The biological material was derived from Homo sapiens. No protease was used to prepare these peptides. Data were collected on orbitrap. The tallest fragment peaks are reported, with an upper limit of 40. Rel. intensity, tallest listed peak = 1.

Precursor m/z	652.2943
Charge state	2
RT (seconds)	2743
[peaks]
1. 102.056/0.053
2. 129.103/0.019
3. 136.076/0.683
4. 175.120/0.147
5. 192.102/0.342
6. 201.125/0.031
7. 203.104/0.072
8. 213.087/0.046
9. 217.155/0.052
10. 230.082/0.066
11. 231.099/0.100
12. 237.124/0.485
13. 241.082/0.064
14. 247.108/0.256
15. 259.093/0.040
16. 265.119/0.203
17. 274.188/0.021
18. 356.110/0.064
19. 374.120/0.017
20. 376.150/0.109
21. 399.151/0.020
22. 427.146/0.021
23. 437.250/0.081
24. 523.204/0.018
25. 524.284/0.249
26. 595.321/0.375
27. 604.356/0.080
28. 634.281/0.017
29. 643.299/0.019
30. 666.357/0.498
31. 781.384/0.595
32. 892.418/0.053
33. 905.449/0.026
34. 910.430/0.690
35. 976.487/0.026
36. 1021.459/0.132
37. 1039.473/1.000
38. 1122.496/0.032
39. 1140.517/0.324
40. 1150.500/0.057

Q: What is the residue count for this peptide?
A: Number of residues: 11.

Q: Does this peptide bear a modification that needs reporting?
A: No, none to report.

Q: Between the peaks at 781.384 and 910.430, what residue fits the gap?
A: Subtraction gives 129.046, which matches the residue mass of glutamate (E) (129.043).

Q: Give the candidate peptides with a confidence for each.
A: YTEEDAASYVR
Reliability: 0.99

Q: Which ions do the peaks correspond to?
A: immonium E at 102.056; immonium Y at 136.076; y1 at 175.120; internal TE-CO at 203.104; internal TE-H2O at 213.087; internal TE at 231.099; a2 at 237.124; internal EE-H2O at 241.082; b2-H2O at 247.108; internal EE at 259.093; b2 at 265.119; y2 at 274.188; internal EED-H2O at 356.110; internal EED at 374.120; b3-H2O at 376.150; y3 at 437.250; b4 at 523.204; y4 at 524.284; y5 at 595.321; y6 at 666.357; y7 at 781.384; y8-H2O at 892.418; y8 at 910.430; y9-H2O at 1021.459; y9 at 1039.473; y10 at 1140.517